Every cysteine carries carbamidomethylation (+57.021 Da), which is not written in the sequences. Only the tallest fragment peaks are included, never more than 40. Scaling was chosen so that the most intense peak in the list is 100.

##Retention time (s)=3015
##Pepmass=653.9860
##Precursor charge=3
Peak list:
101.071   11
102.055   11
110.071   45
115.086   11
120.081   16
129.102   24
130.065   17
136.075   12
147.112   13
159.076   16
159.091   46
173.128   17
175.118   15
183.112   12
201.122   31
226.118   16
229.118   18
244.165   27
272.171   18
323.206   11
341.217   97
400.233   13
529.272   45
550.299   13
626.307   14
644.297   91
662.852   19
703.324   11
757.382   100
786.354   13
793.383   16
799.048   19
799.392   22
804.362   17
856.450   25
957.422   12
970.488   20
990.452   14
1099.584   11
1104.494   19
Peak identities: y1 175.118 | y2 272.171 | y3 400.233 | y4 529.272 | y5 644.297 | y6 757.382 | y7 856.450 | y8 970.488 | b2 159.076 | b7 703.324 | b9 990.452 | b10 1104.494 | b8-H2O 786.354 | internal LD-CO 201.122 | internal QP 226.118 | internal LD 229.118 | imm Q 101.071 | imm E 102.055 | imm W 159.091
Assignment: ASSEKEATWNVLDEQPR [99%]
Mods: none
Formula: C83H130N24O31
Matched intensity: 55%
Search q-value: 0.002
Protein: Centrosomal protein of 131 kDa (Cep131, Q62036)
Position in protein: 118-134
Protein's organism: Mus musculus
Measured neutral mass: 1958.936 Da

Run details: Species listed for the study: Mus musculus and Rattus norvegicus. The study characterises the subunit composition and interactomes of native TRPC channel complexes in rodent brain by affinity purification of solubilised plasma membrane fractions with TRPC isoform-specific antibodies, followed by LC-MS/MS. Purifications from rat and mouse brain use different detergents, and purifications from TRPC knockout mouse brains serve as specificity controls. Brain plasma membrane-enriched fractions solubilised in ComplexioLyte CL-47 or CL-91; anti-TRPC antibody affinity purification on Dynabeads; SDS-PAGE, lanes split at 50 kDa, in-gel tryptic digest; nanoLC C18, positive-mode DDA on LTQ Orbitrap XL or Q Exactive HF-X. Sample conditions: material: brain plasma membrane-enriched fraction; genotype: TRPC1 knockout; treatment: affinity purification with anti-TRPC1 antibodies (1A+1B); extract: solubilised in ComplexioLyte CL-91. The digest was prepared with trypsin.